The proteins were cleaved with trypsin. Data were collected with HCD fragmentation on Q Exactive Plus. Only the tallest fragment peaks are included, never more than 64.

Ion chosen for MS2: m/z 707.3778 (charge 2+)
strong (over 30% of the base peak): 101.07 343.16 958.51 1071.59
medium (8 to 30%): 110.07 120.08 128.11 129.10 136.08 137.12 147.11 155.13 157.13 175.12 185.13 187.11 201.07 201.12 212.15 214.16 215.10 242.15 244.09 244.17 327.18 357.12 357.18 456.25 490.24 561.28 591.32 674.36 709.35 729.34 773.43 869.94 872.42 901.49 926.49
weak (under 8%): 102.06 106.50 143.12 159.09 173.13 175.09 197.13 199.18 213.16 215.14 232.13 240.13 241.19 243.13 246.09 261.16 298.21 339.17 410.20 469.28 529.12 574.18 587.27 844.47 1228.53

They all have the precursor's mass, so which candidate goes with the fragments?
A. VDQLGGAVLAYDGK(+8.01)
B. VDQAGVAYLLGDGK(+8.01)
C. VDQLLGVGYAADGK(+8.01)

A.

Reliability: very high, 99%
Matched peaks: imm(Q) 101.07, imm(Y) 136.08, y1-H2O 137.12, y1 155.13, internal LA-CO 157.13, internal LA 185.13, a2 187.11, y2 212.15, internal VL 213.16, internal QL-CO 214.16, b2 215.10, internal QL 242.15, internal DQ 244.09, y3 327.18, b3 343.16, internal DQL 357.18, b4 456.25, y4 490.24, y5 561.28, y12-H2O(2+) 591.32, y6 674.36, y7 773.43, y8 844.47, y9 901.49, y10 958.51, y11 1071.59